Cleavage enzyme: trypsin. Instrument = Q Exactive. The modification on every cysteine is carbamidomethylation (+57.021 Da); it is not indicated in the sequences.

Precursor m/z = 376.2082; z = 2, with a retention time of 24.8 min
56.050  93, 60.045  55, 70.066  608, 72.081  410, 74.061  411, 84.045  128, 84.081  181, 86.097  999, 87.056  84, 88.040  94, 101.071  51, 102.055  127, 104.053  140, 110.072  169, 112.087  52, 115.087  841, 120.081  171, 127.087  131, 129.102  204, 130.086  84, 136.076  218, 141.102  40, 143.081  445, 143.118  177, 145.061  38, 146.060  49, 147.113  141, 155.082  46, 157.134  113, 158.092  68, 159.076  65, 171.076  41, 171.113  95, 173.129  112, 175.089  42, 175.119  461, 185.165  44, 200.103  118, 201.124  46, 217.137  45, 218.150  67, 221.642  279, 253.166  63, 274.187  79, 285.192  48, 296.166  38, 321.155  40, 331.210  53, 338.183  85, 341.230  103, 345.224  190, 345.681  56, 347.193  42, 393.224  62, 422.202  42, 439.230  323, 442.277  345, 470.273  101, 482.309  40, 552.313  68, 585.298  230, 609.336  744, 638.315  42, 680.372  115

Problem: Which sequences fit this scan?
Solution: AAGLTYR
Confidence: 95%

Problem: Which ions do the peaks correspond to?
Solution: immonium T 74.061; immonium L/I 86.097; immonium R-NH3 112.087; a2 115.087; immonium Y 136.076; b2 143.081; int(GL-CO) 143.118; y1-NH3 158.092; int(GL) 171.113; y1 175.119; b3 200.103; y5-H2O++ 296.166; y2-NH3 321.155; y2 338.183; y3-NH3 422.202; y3 439.230; y4 552.313; y5 609.336; y6 680.372